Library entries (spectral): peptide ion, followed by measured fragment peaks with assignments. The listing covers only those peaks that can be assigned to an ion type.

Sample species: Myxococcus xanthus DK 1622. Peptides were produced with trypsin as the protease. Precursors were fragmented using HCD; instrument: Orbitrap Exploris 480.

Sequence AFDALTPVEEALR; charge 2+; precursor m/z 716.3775
263.103 5 int FD
300.157 6 int DAL
334.140 34 b3
359.240 7 y3
377.182 4 a4
405.174 17 b4
407.227 10 y7^2
490.268 7 a5
518.263 7 b5
619.310 7 b6
707.373 6 p-H2O^2
813.447 100 y7
914.491 70 y8
1027.575 26 y9
1098.616 7 y10
1213.643 17 y11
Certainty: 99%

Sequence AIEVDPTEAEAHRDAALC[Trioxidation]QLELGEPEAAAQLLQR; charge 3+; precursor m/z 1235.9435
303.177 6 y2
314.171 17 b3
326.137 4 int EVD-H2O
344.146 4 int EVD
413.238 4 b4
416.261 4 y3
522.191 3 int C[Trioxidation]QLE
528.268 10 b5
529.350 4 y4
548.810 7 y10^2
657.409 4 y5
728.447 8 y6
799.476 8 y7
803.377 10 b15^2
838.900 14 b16^2
855.418 4 b8
870.520 9 y8
895.439 29 b17^2
1034.964 8 b19^2
1091.512 9 b20^2
1096.611 100 y10
1147.526 6 b21-NH3^2
1156.033 17 b21^2
1212.575 5 b22^2
1213.078 10 b22^2+i
1225.640 11 y11
1263.604 3 b12
1264.609 5 b12+i
1282.678 54 y12
1395.759 36 y13
1524.807 24 y14
1589.768 8 y29^2
1590.275 22 y29^2+i
1605.738 5 b15
1637.880 11 y15
1647.301 5 y30^2
1765.964 6 y16
1789.873 4 b17
1916.947 6 y17
Certainty: 90%